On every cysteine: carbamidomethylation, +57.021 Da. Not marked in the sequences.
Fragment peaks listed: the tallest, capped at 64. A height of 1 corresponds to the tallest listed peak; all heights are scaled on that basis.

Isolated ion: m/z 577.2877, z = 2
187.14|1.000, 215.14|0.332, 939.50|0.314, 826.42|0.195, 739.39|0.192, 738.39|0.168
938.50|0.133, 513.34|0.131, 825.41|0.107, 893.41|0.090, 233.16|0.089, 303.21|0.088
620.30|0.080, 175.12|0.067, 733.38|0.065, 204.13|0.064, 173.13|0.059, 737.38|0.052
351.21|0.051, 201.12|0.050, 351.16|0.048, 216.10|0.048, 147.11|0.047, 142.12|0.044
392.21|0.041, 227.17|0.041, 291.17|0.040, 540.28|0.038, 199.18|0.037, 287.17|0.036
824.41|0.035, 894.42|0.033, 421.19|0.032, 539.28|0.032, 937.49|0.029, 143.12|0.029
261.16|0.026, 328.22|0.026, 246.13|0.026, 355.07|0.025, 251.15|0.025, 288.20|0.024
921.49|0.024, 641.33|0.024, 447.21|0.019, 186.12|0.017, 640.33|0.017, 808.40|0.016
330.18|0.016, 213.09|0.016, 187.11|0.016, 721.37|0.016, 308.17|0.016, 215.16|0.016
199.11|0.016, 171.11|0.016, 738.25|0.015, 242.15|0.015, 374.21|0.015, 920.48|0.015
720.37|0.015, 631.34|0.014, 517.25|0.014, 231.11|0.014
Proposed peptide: LFCLSDDKR, 0.65
Neutral mass: 1152.561 Da
Labelled peaks: y1 (175.12); a2 (233.16); b2 (261.16); y2 (303.21); b3 (421.19); y7(2+) (447.21); y5 (620.30); y6 (733.38); y7 (893.41)

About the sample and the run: The sample material stems from Rattus norvegicus. Experimental condition: strain: Sprague-Dawley; material: liver; treatment: disulfiram; dose: 100 mg/kg body weight; medium: standard diet; time: 12 weeks. Proteolysis: trypsin. Mass spectrometer Q Exactive, fragmentation HCD.